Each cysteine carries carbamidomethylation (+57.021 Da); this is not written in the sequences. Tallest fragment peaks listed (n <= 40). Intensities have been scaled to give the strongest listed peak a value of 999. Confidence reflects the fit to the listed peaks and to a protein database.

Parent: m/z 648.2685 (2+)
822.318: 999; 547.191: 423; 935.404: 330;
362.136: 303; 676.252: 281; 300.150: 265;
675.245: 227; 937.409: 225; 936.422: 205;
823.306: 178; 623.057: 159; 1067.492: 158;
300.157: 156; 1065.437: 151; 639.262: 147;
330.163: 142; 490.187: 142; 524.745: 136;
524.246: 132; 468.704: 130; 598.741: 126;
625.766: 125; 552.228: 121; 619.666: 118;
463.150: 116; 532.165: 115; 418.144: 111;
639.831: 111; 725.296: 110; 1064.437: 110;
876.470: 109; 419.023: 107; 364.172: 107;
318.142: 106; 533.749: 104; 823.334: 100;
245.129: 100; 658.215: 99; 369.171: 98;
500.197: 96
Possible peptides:
  SSGELFQEY[Phospho]R: 99%
Mass error: -0.5 ppm; Explained intensity: 36%; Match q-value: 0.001; Protein: Msx2-interacting protein (SPEN, Q96T58); Location: 3298-3307; Species: Homo sapiens; Termini: one end was not made by the enzyme; Residues the ladder does not order: S1-G3, Y9-R10
What each peak is:
- 418.14: y2 +Y[Phospho]R
- 547.19: y3 +E
- 675.25: y4 +Q
- 822.32: y5 +F
- 935.40: y6 +L
- 1064.44: y7 +E
- 658.22: y4-NH3
- 552.23: y8-H2O++
- 639.26: p-H2O++

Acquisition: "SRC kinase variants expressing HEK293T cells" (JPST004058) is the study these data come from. The sample analysed here came from Homo sapiens. Recorded for this sample: strain: HEK293T; material: cell lysate; extract: TiO2 phosphopeptide enrichment. Enzyme used for proteolysis: trypsin.